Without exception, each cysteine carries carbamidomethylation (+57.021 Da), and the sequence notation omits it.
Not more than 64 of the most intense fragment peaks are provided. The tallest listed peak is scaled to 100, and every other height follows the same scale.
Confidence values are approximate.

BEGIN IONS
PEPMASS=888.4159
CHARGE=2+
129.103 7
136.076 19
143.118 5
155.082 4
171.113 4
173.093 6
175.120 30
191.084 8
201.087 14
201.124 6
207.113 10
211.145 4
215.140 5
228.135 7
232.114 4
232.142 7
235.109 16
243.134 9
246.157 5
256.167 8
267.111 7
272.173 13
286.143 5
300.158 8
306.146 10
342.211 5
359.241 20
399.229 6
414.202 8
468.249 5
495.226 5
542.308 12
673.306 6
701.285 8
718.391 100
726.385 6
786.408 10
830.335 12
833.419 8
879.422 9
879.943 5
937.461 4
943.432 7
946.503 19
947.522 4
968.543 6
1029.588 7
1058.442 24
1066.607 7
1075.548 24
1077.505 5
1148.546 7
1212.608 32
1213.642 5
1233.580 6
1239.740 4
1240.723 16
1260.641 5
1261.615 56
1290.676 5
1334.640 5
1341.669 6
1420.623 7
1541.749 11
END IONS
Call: AYAEEHELDPFDAIR
Probability correct: 99%
Modified residues: none | Chemical formula: C79H114N20O27 | Precursor mass error: +0.6 ppm | Cleavages seen: 9 of 14 | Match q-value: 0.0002 | Organism: Streptomyces rimosus | Precursor neutral mass: 1774.817 Da | Stretches of unproven order: A1-Y2, P10-D12, A13-I14
Assignments: y1+ +R (175.120) | y3+ +AI (359.241) | y6+ +PFD (718.391) | y7+ +D (833.419) | y8+ +L (946.503) | y9+ +E (1075.548) | y10+ +H (1212.608) | b2+ +AY (235.109) | b3+ +A (306.146) | b6+ +EEH (701.285) | b7+ +E (830.335) | b9+ +LD (1058.442) | y3-NH3+ (342.211) | a2+ (207.113) | prec-H2O++ (879.422) | internal AE-CO (173.093) | internal AE (201.087) | internal EL-CO (215.140) | internal EL (243.134) | internal EH (267.111) | internal DAI (300.158) | imm Y (136.076)

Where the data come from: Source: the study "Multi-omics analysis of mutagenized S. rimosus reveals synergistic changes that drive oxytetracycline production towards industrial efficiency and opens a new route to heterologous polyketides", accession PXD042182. Taxon: Streptomyces rimosus subsp. rimosus. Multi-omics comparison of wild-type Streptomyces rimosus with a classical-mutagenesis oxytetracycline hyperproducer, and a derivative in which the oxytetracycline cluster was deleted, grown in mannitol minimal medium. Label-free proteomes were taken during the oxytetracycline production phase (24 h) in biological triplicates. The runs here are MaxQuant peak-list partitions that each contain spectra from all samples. Sample conditions: material: cells. Peptides were generated by digestion with trypsin. Spectrometer: Q Exactive HF. Fragment m/z values are singly charged equivalents where a charge could be assigned, and as recorded otherwise.